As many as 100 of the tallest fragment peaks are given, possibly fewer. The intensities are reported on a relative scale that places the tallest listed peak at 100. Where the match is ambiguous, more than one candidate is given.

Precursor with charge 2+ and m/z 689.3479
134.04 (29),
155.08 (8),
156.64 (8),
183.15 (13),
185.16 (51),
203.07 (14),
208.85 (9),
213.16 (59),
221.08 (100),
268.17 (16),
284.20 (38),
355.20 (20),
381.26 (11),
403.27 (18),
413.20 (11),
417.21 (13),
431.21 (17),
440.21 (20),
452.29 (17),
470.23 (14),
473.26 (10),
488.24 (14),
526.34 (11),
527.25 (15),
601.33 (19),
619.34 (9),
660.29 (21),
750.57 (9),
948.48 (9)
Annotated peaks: y1 +D at 134.04 | y2 +S at 221.08 | y4 +PL at 431.21 | y5 +G at 488.24 | y7 +GD at 660.29 | b2 +VL at 213.16 | b3 +A at 284.20 | b6 +FTS at 619.34 | y2-H2O at 203.07 | y4-H2O at 413.20 | y5-H2O at 470.23 | b6-H2O at 601.33 | a2 at 185.16 | int GP at 155.08 | int GPL at 268.17 | int GPLS at 355.20
ID: VLAFTSVGDGPLSD [high, 99%]
Modified residues: none
Elemental formula: C61H96N14O22
Calculated monoisotopic mass: 1376.6824 Da
Precursor error: -0.8 ppm
Matched intensity: 73%
Specificity: one end was not made by the enzyme

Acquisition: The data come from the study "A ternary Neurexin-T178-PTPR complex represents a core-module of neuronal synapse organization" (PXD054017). Organisms in this study: Mus musculus and Rattus norvegicus. Sample conditions: genotype: T178B knockdown (shRNA); treatment: affinity purification with anti-PTPRS; method: Q Exactive HF-X, HCD top25. Protein digestion was performed with trypsin.